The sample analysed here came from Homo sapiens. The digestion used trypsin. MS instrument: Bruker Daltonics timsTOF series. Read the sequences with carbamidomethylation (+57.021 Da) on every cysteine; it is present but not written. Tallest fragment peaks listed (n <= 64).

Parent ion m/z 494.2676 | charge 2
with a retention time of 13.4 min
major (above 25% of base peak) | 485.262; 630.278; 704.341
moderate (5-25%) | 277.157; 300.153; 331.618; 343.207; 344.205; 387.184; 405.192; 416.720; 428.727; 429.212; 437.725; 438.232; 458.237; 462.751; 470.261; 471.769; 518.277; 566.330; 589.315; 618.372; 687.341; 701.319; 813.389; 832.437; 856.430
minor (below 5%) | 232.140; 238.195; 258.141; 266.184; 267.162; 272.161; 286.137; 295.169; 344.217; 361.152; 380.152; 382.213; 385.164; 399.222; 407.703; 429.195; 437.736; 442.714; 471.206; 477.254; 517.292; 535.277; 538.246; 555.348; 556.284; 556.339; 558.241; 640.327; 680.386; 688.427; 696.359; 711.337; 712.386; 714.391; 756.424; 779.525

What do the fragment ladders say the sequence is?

The precursor, m/z 494.2676 with charge state 2+, has neutral mass 986.521 Da.

y series, read from the C-terminus, beginning at water plus a proton (19.018):
y? 405.192: +386.174 = a stretch that the mass alone does not identify
y? 518.277: +113.085 = L/I
y? 589.315: +71.038 = A
y? 704.341: +115.026 = D
y? 832.437: +128.096 = K
From: last y ion; to: whole peptide (MH+); difference: 155.09 = L/I with the terminal +42.01

Take a proton (1.007) as the start and read the b series from the N-terminus:
b? 399.222: +398.215 = a stretch that the mass alone does not identify
b? 470.261: +71.039 = A
b? 712.386: +242.125 = possibly E + L/I, or K + N
Spacing between the final b ion and MH+ minus water: 257.13 = possibly A + W, or E + K, or R + T

Across the two ladders, b 712.386 to the complement of y 405.192: 129.04 = E

Result: (ac)-LKDALE[257.13 Da], incomplete where a mass is shown. L stands for leucine or isoleucine, which have the same mass.

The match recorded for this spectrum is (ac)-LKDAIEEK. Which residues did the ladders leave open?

257.13: EK, 257.138 by calculation
Its calculated mass is 986.528 Da, and the precursor gives 986.521.

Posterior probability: 0.85
What each peak is: [(405.192, "y3"), (518.277, "y4"), (589.315, "y5"), (295.169, "y5^2"), (704.341, "y6"), (832.437, "y7"), (416.720, "y7^2"), (399.222, "b3"), (470.261, "b4"), (712.386, "b6"), (258.141, "y2-H2O"), (387.184, "y3-H2O"), (266.184, "b2-H2O"), (485.262, "precursor-H2O^2"), (300.153, "int. DAI"), (429.195, "int. DAIE")]